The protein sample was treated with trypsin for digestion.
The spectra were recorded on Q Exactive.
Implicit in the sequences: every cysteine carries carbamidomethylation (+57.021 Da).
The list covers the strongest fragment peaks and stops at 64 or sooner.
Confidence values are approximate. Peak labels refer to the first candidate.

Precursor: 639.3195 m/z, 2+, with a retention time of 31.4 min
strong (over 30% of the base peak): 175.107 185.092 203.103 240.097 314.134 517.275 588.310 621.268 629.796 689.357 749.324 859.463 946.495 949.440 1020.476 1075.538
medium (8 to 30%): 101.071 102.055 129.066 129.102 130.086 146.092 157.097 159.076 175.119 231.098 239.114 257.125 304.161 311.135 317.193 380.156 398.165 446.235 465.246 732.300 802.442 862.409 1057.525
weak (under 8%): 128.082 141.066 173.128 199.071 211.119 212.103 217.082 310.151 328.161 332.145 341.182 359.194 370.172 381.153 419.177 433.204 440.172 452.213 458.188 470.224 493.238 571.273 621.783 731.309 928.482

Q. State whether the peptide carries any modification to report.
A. No modification to report.

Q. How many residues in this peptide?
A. Length: 13 residues.

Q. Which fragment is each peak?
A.
175.119 y1 +R
317.193 y3 +AA
446.235 y4 +E
517.275 y5 +A
588.310 y6 +A
689.357 y7 +T
802.442 y8 +L
859.463 y9 +G
946.495 y10 +S
1075.538 y11 +E
203.103 b2 +TT
332.145 b3 +E
419.177 b4 +S
928.482 y10-18
1057.525 y11-18
185.092 b2-18
314.134 b3-18
458.188 b5-18
571.273 b6-18
175.107 a2
199.071 internal-ES-18
217.082 internal-ES
231.098 internal-TE
359.194 internal-SGLT
102.055 imm E

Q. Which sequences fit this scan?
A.
* TTESGLTAAEAAR 0.99
Probable co-eluting peptide: QQASIQGMEER, 2+, precursor 638.80. Ions: b2 257.125, y2 304.161, b3 328.161, y3 433.204, y5 621.268, y6 749.324, y7 862.409, y8 949.440, y9 1020.476